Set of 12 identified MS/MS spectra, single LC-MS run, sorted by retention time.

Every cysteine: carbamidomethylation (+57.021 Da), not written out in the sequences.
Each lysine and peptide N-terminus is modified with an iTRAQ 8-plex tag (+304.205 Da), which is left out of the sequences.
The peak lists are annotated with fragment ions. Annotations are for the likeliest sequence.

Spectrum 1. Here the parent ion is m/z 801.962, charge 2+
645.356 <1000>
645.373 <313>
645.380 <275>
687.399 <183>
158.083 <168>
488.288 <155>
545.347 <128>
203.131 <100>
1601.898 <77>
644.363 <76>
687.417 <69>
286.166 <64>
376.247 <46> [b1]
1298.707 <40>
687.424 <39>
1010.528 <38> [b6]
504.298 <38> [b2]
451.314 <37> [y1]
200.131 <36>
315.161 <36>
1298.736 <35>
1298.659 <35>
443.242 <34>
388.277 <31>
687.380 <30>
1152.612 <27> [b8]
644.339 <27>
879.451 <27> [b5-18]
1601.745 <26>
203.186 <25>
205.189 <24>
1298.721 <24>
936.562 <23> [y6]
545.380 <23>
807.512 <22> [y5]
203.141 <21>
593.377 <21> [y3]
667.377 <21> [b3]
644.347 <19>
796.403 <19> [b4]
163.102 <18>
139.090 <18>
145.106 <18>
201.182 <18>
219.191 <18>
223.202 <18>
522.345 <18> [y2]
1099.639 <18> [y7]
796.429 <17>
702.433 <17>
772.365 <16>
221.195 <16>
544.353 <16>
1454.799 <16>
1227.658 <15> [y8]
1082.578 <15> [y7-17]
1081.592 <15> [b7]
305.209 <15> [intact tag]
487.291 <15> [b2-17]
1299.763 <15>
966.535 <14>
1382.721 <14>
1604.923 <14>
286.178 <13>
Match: AQYETIAAK
Confidence in the match: 0.90

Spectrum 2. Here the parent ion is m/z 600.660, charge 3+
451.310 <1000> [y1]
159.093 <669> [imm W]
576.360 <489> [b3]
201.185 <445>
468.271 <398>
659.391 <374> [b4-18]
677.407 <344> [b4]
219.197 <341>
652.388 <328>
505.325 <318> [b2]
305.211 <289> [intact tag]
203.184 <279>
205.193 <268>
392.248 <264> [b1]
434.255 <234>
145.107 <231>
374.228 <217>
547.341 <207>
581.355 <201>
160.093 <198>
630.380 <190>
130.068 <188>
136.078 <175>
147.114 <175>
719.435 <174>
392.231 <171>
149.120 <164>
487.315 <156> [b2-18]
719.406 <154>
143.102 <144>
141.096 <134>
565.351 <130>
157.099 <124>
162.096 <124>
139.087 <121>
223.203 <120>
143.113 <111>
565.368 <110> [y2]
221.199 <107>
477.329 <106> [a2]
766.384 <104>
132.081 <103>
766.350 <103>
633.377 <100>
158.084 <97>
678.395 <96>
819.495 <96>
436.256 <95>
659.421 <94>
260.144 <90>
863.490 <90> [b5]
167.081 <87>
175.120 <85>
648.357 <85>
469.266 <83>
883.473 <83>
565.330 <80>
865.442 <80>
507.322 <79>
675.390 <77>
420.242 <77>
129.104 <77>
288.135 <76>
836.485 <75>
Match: SLATWENENK
Confidence in the match: 0.99

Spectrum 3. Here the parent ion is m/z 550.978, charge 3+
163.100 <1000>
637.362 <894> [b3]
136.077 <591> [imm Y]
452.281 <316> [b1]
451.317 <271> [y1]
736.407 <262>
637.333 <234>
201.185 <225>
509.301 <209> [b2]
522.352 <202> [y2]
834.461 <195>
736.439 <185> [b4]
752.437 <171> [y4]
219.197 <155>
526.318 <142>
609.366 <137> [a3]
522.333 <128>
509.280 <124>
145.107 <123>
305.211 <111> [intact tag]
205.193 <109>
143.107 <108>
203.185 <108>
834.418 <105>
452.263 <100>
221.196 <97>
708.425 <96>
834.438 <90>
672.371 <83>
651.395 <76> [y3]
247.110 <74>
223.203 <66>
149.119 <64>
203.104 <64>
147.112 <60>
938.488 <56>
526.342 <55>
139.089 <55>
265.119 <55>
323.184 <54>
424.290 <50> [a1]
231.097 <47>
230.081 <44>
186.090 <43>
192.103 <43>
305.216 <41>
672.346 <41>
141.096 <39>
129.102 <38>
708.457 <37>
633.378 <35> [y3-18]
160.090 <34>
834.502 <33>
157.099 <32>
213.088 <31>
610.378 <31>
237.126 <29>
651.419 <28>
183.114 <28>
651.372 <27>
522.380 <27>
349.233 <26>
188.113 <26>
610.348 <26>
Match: FGQVYTEAK
Confidence in the match: 0.99

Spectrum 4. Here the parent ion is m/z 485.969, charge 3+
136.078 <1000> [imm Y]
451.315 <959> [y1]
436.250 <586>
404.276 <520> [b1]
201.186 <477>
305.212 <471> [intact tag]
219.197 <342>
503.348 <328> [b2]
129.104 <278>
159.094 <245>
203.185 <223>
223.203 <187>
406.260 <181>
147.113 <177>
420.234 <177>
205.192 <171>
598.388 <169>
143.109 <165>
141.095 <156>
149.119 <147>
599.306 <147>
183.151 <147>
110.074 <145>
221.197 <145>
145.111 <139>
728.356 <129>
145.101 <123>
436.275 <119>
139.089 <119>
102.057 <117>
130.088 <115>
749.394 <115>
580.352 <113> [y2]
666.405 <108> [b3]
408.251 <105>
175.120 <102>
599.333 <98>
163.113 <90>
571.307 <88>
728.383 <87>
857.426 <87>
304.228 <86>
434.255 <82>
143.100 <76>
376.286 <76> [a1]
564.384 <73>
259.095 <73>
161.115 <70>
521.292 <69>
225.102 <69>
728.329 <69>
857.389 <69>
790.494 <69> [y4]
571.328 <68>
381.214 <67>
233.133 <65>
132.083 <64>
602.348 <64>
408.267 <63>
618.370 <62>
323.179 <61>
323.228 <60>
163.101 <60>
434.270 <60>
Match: VVYPLEK
Confidence in the match: 0.95

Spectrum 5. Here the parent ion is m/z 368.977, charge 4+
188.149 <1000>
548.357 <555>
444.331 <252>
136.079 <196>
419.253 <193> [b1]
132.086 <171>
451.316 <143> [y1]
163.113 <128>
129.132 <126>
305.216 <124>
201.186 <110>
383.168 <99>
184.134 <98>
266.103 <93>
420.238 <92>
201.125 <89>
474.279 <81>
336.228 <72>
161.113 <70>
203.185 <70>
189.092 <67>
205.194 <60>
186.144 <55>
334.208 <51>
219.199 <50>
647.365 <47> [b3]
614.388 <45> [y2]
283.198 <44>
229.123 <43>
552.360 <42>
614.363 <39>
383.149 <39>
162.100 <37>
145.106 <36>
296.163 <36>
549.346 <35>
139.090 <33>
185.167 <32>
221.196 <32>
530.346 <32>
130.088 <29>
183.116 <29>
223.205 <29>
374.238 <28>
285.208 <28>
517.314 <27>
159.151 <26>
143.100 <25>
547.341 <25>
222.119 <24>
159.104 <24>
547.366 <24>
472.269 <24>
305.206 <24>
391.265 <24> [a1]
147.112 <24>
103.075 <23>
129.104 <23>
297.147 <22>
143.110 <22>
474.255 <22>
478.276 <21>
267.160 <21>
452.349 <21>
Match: NIDLVYK
Confidence in the match: 0.90

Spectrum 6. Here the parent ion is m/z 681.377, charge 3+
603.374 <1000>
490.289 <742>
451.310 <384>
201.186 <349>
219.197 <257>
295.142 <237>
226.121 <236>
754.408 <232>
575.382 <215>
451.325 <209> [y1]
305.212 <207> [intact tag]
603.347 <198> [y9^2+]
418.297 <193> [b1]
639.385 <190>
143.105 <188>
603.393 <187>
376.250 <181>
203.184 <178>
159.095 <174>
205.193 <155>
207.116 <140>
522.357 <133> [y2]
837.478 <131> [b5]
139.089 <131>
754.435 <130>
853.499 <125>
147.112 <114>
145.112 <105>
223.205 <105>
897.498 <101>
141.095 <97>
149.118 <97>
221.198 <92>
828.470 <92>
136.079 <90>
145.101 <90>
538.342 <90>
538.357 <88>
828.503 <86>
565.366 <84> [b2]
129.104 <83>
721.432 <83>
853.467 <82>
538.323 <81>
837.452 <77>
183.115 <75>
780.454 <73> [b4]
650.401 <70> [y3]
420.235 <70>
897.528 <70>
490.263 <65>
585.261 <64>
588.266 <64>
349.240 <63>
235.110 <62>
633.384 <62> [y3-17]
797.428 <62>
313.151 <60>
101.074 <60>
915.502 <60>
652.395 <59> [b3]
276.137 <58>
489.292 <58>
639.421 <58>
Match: LFSQGIGGEQAQAK
Confidence in the match: 0.90

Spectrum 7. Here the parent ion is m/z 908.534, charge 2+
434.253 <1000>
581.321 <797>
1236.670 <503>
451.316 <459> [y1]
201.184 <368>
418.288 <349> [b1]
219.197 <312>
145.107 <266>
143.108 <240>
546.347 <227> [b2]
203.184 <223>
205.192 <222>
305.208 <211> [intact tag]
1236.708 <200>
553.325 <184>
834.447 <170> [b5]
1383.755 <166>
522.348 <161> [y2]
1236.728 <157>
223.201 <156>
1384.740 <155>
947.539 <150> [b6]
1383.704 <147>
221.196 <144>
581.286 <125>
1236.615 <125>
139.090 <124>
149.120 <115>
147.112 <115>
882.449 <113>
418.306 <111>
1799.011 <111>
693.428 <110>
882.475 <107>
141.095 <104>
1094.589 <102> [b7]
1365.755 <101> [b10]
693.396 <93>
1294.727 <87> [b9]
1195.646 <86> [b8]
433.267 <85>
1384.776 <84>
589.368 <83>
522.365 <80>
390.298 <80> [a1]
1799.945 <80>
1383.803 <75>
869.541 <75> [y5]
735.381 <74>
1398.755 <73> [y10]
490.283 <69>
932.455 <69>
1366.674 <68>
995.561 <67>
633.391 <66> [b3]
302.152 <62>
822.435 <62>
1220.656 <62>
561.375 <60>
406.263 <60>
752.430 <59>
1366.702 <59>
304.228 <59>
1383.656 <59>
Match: LQSSNIFTVAK
Confidence in the match: 0.99

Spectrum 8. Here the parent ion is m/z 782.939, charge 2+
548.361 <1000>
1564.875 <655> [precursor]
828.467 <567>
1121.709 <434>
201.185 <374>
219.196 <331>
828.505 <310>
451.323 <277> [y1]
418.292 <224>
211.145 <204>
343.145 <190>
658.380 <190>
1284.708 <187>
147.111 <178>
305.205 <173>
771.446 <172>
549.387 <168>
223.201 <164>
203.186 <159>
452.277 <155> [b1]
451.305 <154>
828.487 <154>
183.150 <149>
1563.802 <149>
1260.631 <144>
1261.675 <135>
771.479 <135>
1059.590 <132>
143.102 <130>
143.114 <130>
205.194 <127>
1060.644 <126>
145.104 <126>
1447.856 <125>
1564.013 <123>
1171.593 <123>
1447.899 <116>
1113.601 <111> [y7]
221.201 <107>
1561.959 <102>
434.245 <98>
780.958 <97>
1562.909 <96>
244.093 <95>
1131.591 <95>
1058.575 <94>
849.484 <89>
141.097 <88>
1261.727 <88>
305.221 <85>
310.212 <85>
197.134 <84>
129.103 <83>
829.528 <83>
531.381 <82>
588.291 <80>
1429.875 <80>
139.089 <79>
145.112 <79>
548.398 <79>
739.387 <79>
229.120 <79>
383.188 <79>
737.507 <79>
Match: FLEDTFGK
Confidence in the match: 0.90

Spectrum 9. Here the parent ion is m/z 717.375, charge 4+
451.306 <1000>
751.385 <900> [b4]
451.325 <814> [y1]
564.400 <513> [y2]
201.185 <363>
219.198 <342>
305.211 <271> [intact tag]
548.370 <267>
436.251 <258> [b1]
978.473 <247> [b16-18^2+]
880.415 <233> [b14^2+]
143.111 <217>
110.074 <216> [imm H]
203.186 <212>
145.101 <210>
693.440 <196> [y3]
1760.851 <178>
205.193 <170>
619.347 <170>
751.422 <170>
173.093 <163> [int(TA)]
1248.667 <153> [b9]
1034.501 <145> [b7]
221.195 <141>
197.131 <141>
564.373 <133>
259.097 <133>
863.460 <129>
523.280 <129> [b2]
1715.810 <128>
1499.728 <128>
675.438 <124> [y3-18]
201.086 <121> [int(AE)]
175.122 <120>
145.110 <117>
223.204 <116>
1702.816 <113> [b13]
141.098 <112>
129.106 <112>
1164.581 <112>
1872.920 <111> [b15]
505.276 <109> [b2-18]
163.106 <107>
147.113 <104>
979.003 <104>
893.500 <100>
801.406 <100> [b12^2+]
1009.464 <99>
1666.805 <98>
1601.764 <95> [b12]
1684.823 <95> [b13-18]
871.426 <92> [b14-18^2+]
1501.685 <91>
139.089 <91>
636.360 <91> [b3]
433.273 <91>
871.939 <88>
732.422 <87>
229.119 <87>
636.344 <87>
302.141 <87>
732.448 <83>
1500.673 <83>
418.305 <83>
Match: MSLDPADLTHDTTGLTAEELK
Confidence in the match: 0.99

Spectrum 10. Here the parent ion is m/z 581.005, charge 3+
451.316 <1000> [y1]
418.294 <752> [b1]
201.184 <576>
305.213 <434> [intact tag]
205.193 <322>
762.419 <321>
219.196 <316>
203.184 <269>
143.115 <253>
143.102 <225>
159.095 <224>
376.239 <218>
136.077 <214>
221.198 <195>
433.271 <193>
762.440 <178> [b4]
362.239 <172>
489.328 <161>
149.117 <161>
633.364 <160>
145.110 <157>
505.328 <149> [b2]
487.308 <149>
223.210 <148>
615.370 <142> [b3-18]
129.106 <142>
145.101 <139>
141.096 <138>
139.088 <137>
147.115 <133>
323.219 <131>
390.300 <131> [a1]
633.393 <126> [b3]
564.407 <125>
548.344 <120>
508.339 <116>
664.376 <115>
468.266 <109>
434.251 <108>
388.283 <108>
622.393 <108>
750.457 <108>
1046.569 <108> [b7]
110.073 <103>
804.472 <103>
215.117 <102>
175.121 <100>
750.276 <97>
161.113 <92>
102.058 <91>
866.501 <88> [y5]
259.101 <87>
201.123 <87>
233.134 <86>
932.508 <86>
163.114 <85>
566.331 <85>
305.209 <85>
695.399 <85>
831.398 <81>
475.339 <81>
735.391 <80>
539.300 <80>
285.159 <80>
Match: ISQEIGNLMK
Confidence in the match: 0.98

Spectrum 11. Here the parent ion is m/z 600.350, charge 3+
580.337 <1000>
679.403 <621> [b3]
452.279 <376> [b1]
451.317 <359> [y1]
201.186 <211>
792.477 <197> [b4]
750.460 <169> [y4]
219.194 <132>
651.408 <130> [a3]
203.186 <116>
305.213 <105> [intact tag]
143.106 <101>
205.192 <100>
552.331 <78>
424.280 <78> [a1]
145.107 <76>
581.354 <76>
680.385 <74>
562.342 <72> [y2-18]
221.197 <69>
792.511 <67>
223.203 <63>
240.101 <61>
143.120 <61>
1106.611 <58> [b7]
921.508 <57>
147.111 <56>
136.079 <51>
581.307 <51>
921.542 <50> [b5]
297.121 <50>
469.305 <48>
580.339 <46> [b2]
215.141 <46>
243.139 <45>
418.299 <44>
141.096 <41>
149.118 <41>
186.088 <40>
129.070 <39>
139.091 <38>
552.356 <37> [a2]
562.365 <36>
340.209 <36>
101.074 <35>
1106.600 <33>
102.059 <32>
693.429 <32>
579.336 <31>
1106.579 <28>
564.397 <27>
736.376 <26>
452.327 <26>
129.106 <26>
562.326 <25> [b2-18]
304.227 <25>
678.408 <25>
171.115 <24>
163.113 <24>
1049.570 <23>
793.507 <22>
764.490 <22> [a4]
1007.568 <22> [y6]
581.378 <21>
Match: FQVLEQGLEK
Confidence in the match: 0.99

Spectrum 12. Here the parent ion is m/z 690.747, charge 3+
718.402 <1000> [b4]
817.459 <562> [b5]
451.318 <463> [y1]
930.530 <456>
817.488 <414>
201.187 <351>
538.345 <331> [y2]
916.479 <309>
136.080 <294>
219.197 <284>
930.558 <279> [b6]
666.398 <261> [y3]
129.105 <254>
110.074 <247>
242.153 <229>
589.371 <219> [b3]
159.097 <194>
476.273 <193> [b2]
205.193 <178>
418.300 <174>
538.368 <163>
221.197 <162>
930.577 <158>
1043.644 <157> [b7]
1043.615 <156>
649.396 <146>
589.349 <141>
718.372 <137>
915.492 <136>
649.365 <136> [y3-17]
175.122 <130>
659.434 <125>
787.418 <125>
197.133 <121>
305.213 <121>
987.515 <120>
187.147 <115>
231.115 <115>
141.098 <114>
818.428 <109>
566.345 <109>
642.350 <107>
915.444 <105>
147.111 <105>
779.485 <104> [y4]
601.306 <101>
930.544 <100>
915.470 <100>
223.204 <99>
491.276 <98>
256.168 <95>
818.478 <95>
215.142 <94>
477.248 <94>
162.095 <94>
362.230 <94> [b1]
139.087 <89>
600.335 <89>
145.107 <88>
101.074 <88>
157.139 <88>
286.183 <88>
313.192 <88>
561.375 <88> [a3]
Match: GNLEVLLFTIQSK
Confidence in the match: 0.99

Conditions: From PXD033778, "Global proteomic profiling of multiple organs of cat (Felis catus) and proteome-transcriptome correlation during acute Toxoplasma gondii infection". The biological source of the sample is Felis catus. Sample details: time: 7 days post-infection. The digest was prepared with trypsin. Note that the instrument was TripleTOF 5600.